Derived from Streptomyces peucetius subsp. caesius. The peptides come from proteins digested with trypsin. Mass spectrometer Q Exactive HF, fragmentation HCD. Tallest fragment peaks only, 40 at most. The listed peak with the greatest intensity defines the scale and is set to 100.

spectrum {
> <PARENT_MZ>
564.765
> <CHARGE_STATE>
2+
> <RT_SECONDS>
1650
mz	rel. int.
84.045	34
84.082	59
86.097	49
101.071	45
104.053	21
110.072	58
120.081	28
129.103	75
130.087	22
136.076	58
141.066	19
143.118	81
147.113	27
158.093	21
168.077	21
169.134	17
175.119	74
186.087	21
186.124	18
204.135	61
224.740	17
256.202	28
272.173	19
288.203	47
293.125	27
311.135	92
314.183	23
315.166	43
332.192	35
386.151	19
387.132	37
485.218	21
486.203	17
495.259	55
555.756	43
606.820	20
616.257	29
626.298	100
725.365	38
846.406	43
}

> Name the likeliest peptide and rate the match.
- QGSMVMYQGK | confident

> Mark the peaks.
y_1 (147.113); y_2 (204.135); y_3 (332.192); y_4 (495.259); y_5 (626.298); y_6 (725.365); b_2 (186.087); y_1-H2O (129.103); y_1-NH3 (130.087); y_2-H2O (186.124); y_3-H2O (314.183); y_3-NH3 (315.166); b_2-H2O (168.077); b_4-H2O (386.151); b_4-NH3 (387.132); b_5-H2O (485.218); b_5-NH3 (486.203); b_6-H2O (616.257); a_1 (101.071); a_2 (158.093); prec-H2O^2 (555.756); immonium Q-NH3 (84.045); immonium K-NH3 (84.082); immonium M (104.053); immonium Y (136.076)